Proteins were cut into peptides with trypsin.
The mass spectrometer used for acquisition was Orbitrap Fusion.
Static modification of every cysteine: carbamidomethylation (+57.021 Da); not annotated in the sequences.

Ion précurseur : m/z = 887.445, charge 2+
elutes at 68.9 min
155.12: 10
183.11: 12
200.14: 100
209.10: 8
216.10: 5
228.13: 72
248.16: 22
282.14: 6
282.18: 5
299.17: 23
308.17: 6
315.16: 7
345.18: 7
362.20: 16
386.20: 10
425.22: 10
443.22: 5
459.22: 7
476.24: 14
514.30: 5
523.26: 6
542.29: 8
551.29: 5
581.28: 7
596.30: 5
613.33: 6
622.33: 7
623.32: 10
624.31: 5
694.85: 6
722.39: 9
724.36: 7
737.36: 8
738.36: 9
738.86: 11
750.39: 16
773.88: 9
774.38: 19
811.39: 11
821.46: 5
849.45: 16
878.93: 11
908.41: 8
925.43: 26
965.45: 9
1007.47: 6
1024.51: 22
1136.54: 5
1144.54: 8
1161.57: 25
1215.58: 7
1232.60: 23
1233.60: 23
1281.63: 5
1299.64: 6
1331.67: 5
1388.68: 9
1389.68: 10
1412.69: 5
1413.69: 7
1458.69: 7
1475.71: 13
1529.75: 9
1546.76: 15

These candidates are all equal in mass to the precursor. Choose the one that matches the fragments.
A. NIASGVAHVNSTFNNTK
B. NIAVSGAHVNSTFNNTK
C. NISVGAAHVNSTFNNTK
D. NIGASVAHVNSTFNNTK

(A)
The b and y ions that match come to 27 for A, 22 for B, 20 for C and 21 for D.

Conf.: 0.99
Interpreted peaks: 200.14 (a2) | 209.10 (int(AH)) | 216.10 (int(NT)) | 228.13 (b2) | 248.16 (y2) | 282.14 (b3-NH3) | 299.17 (b3) | 308.17 (int(VAH)) | 315.16 (int(ASGV)) | 345.18 (y3-NH3) | 362.20 (y3) | 386.20 (b4) | 425.22 (b5-H2O) | 443.22 (b5) | 459.22 (y4-NH3) | 476.24 (y4) | 514.30 (a6) | 542.29 (b6) | 581.28 (y10 2+) | 596.30 (b7-NH3) | 613.33 (b7) | 623.32 (y5) | 694.85 (y13 2+) | 722.39 (a8) | 724.36 (y6) | 738.36 (y14 2+) | 738.86 (y14 2+ isotope) | 750.39 (b8) | 773.88 (y15 2+) | 811.39 (y7) | 821.46 (a9) | 849.45 (b9) | 878.93 (parent-NH3 2+) | 908.41 (y8-NH3) | 925.43 (y8) | 1007.47 (y9-NH3) | 1024.51 (y9) | 1144.54 (y10-NH3) | 1161.57 (y10) | 1215.58 (y11-NH3) | 1232.60 (y11) | 1233.60 (y11 isotope) | 1281.63 (b13-NH3) | 1331.67 (y12) | 1388.68 (y13) | 1389.68 (y13 isotope) | 1412.69 (b14) | 1413.69 (b14 isotope) | 1458.69 (y14-NH3) | 1475.71 (y14) | 1529.75 (y15-NH3) | 1546.76 (y15)